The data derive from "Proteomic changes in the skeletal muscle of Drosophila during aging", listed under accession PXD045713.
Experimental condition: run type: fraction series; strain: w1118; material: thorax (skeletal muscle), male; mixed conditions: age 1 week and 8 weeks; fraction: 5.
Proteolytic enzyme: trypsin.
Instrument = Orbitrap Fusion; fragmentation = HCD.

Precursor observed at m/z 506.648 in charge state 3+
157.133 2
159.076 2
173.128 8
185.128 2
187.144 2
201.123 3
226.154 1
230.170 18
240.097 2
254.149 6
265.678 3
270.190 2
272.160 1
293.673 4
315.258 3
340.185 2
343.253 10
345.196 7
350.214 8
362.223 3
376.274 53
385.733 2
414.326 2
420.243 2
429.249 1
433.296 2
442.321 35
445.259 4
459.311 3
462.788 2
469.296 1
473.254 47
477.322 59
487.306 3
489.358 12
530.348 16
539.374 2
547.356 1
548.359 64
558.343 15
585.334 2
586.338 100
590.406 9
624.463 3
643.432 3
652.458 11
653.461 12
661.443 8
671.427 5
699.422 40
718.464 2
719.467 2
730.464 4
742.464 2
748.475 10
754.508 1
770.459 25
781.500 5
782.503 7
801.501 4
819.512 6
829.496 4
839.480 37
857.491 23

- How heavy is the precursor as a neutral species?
  (m/z − 1.00728) × 3 = 1516.922 Da.

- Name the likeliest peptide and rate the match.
  (+229.16)-DQLLASLATK(+229.16)
Est. probability: 0.99
Runners-up: n/a

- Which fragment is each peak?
  376.274 is y(1) | 477.322 is y(2) | 548.359 is y(3) | 661.443 is y(4) | 748.475 is y(5) | 819.512 is y(6) | 345.196 is b(1) | 473.254 is b(2) | 586.338 is b(3) | 699.422 is b(4) | 770.459 is b(5) | 857.491 is b(6) | 459.311 is y(2)-H2O | 530.348 is y(3)-H2O | 265.678 is y(3)-H2O^2 | 643.432 is y(4)-H2O | 730.464 is y(5)-H2O | 801.501 is y(6)-H2O | 839.480 is b(6)-H2O | 445.259 is a(2) | 558.343 is a(3) | 671.427 is a(4) | 742.464 is a(5) | 829.496 is a(6) | 157.133 is internal LA-CO | 159.076 is internal AS | 173.128 is internal SL-CO | 185.128 is internal LA | 201.123 is internal SL | 254.149 is internal LAS-H2O | 272.160 is internal LAS | 230.170 is tag ion

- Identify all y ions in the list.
  y1, y2, y3, y4, y5 and y6.

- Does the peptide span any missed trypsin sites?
  Zero.